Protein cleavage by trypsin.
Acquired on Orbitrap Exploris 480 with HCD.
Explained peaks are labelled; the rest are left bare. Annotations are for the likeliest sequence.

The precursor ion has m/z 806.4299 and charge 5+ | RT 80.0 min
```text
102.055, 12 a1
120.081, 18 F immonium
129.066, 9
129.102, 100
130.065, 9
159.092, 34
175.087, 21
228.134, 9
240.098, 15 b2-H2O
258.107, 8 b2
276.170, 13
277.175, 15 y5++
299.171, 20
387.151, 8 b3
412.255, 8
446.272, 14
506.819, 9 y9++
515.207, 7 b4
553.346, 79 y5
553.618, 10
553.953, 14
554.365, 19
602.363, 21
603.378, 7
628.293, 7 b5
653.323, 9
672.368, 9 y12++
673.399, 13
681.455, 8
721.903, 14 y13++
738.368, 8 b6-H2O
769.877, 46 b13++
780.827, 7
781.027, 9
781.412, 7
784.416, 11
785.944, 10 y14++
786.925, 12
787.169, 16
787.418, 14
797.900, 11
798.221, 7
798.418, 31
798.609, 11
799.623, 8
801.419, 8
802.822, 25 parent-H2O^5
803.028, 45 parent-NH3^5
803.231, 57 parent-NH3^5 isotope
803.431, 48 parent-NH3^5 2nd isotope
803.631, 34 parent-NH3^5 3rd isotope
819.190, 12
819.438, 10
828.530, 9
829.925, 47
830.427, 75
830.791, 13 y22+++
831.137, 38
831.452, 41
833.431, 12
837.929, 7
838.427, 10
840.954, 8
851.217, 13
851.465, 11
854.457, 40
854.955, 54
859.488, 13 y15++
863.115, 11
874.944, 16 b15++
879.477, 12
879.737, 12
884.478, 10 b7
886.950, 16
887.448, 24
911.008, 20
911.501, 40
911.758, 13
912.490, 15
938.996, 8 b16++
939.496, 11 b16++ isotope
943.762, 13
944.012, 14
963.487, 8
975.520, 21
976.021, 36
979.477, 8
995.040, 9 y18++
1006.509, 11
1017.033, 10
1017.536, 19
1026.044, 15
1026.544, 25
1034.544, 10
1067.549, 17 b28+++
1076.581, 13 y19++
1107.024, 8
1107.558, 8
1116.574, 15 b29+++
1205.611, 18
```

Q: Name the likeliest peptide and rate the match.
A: [Acetyl]-SQEQLKKPQGEQDPIKYGDVFKVSDELAFKPIAPR
Confidence: almost certain